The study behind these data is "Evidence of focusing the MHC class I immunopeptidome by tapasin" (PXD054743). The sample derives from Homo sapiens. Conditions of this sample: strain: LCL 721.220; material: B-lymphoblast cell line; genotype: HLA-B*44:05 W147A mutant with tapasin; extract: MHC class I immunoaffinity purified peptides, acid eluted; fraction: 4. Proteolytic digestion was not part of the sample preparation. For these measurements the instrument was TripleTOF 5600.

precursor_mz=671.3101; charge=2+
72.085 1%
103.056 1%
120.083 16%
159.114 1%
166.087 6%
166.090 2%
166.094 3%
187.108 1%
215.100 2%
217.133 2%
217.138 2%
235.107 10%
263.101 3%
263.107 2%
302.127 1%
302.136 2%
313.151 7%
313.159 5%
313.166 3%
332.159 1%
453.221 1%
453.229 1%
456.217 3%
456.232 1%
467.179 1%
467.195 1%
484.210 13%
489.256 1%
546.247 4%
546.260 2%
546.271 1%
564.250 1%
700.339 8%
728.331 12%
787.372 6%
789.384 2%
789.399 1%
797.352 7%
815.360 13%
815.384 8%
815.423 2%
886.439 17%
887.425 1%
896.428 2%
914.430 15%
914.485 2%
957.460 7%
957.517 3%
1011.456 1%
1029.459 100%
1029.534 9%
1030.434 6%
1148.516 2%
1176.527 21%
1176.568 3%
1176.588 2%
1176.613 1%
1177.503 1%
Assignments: 1029.459 = b9, 1176.527 = b10, 886.439 = a8, 120.083 = Imm-F, 914.430 = b8, 815.360 = b7, 484.210 = b4, 728.331 = b6, 235.107 = int FS, 700.339 = a6, 797.352 = b7-H2O, 313.151 = y2, 166.087 = y1, 787.372 = a7, 546.247 = int PFSVD, 263.101 = int DF, 456.217 = a4, 896.428 = b8-H2O, 302.136 = int SVD, 1148.516 = a10, 215.100 = int VD, 1011.456 = b9-H2O, 467.179 = b4-NH3, 332.159 = int PFS, 187.108 = int SV, 159.114 = int SV-CO
Matches:
* (-17.03)-QESRPFSVDFF: 99%
Precursor error: +1.4 ppm; Intensity explained: 78%; Bonds covered: 6 of 10; Source protein: U3 small nucleolar RNA-associated protein 6 homolog (UTP6, Q9NYH9); Neutral mass: 1340.606 Da; Order not fixed by the main ion series: Q1-R4, P5-F6